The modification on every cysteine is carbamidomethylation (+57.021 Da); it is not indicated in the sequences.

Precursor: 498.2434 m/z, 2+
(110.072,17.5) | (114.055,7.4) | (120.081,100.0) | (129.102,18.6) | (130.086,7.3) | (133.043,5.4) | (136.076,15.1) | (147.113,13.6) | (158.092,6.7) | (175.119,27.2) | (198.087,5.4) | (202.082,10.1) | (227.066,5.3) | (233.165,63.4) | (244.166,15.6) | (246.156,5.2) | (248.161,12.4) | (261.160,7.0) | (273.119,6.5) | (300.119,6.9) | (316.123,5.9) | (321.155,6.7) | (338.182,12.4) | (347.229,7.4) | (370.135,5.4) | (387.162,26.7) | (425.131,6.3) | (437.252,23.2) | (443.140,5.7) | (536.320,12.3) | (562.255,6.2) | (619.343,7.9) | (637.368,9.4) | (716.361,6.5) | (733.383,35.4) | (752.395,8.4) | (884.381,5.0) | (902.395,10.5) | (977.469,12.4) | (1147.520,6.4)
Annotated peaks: {"136.076": "Y immonium", "158.092": "y1-NH3", "175.119": "y1", "227.066": "b2-NH3", "321.155": "y2-NH3", "338.182": "y2", "437.252": "y3", "443.140": "b4-NH3", "536.320": "y4", "637.368": "y5", "752.395": "y6"}
Best candidate: QDDTVVYR (confident, 99%)
Mods: none | Chemical formula: C42H66N12O16 | Error: +0.3 ppm | Cleavages seen: 6 of 7 | Source protein: Uncharacterized protein LOC118271346 isoform X1 (LOC118271346, A0A9R0D7D8) | Location: 1116-1123 | Organism: Spodoptera frugiperda | Neutral mass: 994.472 Da

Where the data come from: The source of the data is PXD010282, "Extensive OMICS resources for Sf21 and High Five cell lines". The study covers Spodoptera frugiperda and Trichoplusia ni. Protease used: trypsin. Multiply charged fragments may be listed at their singly charged m/z, since the data were charge-deconvoluted.